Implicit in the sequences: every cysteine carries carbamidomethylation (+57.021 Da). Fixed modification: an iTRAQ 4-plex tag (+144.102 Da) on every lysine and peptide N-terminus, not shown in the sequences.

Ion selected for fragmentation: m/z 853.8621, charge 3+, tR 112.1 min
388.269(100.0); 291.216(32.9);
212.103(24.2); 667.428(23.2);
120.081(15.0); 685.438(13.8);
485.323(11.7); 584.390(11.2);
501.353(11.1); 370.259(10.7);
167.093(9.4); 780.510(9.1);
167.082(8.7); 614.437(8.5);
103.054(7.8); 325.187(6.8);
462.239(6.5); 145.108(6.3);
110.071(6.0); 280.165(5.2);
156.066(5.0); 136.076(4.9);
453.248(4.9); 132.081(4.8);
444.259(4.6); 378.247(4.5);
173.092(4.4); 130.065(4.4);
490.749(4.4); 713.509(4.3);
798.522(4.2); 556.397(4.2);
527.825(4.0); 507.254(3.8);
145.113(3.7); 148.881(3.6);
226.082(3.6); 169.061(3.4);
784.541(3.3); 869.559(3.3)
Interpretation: LLGGVTIAQGGVLPNIQAVLLPK
Assignment confidence: 99%
Alternative assignments: none in contention
PTMs: only the fixed ones; Molecular formula: C113[13C]6H207N29[15N]2O30; Monoisotopic mass: 2558.5767 Da; Bond coverage: 11 of 22; Order not shown by the fragments: L1-G4, Q9-Q17
Peak labels: y(1) (291.216) | y(2) (388.269) | y(3) (501.353) | y(4) (614.437) | y(5) (713.509) | y(6) (784.541) | b(4) (485.323) | b(5) (584.390) | b(6) (685.438) | b(7) (798.522) | b(8) (869.559) | y(2)-H2O (370.259) | b(6)-H2O (667.428) | b(7)-H2O (780.510) | a(5) (556.397) | internal PN (212.103) | internal LPN (325.187) | internal PNIQ (453.248)

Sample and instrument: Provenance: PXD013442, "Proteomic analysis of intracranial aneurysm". In terms of species, the sample is from Homo sapiens. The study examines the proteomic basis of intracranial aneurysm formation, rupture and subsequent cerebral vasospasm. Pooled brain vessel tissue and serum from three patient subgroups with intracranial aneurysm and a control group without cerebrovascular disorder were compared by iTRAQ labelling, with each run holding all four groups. Sample conditions: material: brain vessel tissue; groups in itraq mix: control and three intracranial aneurysm subgroups (pooled). Digestion enzyme: trypsin. Acquisition: HCD on LTQ Orbitrap.